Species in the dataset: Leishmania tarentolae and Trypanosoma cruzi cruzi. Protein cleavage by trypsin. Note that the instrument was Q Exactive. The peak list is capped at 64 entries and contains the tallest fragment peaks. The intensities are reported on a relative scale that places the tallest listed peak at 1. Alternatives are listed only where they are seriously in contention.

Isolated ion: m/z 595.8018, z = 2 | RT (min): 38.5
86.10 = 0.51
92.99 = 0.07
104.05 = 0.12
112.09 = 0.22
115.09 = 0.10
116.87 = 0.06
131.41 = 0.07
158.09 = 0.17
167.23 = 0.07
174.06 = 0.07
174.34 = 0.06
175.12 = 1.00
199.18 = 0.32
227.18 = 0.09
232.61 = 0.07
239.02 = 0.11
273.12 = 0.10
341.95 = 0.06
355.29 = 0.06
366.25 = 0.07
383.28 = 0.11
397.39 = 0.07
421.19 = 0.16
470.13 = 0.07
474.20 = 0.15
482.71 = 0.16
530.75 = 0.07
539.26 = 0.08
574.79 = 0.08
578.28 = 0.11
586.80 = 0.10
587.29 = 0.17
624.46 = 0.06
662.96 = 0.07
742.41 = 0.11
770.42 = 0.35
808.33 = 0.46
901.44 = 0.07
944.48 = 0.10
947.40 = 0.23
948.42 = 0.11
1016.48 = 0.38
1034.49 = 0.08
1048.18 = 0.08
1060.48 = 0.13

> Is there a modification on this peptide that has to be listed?
No reportable modification.

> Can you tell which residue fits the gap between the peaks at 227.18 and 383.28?
The gap is 156.10, which matches arginine (R), residue mass 156.10.

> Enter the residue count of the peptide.
Residues: 11.

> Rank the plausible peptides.
LLRGGGSEMDR (99%)

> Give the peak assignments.
- 86.10: imm(L/I)
- 104.05: imm(M)
- 112.09: imm(R-NH3)
- 158.09: y1-NH3
- 175.12: y1
- 199.18: a2
- 227.18: b2
- 273.12: y2-NH3
- 355.29: a3
- 366.25: b3-NH3
- 383.28: b3
- 421.19: y3
- 474.20: y9-NH3^2
- 482.71: y9^2
- 530.75: y10-NH3^2
- 539.26: y10^2
- 586.80: prec-H2O^2
- 587.29: prec-NH3^2
- 770.42: b8
- 808.33: y8
- 947.40: y9-NH3
- 1016.48: b10
- 1060.48: y10-NH3

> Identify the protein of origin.
Uncharacterized protein (ECC02_003325, A0A7J6YAK2, Trypanosoma cruzi), residues 818 to 828; it is shared, with other genes numbering 3.

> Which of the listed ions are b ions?
b2, b3, b8 and b10.